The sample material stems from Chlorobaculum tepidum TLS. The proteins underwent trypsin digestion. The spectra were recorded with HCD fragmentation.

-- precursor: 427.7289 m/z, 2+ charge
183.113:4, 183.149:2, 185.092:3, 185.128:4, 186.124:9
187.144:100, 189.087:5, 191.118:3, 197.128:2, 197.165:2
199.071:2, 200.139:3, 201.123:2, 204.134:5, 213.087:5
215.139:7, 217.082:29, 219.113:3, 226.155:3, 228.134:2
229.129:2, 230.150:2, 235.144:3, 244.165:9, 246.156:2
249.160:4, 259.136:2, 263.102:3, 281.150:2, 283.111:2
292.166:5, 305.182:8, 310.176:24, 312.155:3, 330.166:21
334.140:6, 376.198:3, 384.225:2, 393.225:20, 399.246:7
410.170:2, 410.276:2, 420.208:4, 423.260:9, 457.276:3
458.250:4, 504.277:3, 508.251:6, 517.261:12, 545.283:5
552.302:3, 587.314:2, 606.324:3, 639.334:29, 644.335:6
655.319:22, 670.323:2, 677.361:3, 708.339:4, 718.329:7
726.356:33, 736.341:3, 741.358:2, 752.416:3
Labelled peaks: 246.156 y2 +AR | 393.225 y3 +F | 508.251 y4 +D | 655.319 y5 +F | 726.356 y6 +A | 200.139 b2 +KA | 229.129 y2-17 | 376.198 y3-17 | 708.339 y6-18 | 183.113 b2-17 | 334.140 internal-AFD | 410.170 internal-FDF
Match: KAFDFAR
Est. probability: 99%
Close rivals: n/a
Mods: none; Monoisotopic mass: 853.4446 Da; Intensity explained: 22%; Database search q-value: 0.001; Protein match: Phosphoglucomutase/phosphomannomutase family protein (CT0260, Q8KFR2); Position in protein: 142-148; Measured neutral mass: 853.443 Da
Likely co-fragmented peptide: TLSELYK, 2+, precursor 427.24. Ions: 215.139 b2 | 310.176 y2 | 423.260 y3 | 552.302 y4 | 639.334 y5 | 752.416 y6